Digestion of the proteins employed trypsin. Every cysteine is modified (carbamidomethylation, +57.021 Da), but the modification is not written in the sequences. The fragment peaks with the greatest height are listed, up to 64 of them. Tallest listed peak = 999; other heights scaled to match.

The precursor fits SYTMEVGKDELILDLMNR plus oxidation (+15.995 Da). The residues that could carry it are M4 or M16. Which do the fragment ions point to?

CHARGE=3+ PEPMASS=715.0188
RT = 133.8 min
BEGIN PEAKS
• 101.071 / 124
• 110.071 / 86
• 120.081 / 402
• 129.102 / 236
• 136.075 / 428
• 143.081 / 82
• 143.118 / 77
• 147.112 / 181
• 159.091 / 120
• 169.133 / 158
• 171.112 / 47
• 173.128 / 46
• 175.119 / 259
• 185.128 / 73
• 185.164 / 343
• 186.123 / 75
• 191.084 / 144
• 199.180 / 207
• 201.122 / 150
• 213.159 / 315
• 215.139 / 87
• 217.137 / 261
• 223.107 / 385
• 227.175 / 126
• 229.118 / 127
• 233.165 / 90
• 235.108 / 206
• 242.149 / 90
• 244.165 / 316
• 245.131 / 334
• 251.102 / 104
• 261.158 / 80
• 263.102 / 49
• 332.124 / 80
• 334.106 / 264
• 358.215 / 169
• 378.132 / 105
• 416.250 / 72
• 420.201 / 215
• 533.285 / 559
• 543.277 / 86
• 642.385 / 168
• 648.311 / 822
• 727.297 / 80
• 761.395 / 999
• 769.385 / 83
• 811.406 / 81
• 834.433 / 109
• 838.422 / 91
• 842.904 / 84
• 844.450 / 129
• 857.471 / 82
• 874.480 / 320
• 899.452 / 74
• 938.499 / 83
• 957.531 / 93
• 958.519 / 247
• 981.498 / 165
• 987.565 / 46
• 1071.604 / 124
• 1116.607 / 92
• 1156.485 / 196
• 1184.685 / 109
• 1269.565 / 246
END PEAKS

Modified at M4: SYTM[Oxidation]EVGKDELILDLMNR. The ion evidence from y4 at 533.285, y5 at 648.311 and y6 at 761.395 matches a modified M4 and not a modification on M16.

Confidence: 99%
Peak labels:
m/z 136.075: Y immonium
m/z 175.119: y1
m/z 186.123: internal GK
m/z 199.180: internal LI-CO
m/z 201.122: internal EV-CO
m/z 217.137: internal LM-CO
m/z 223.107: a2
m/z 227.175: internal LI
m/z 229.118: internal EV
m/z 245.131: internal LM
m/z 251.102: b2
m/z 378.132: internal TM[Oxidation]E
m/z 420.201: y3
m/z 533.285: y4
m/z 648.311: y5
m/z 727.297: b6
m/z 761.395: y6
m/z 874.480: y7
m/z 987.565: y8
m/z 1116.607: y9
m/z 1156.485: b10
m/z 1269.565: b11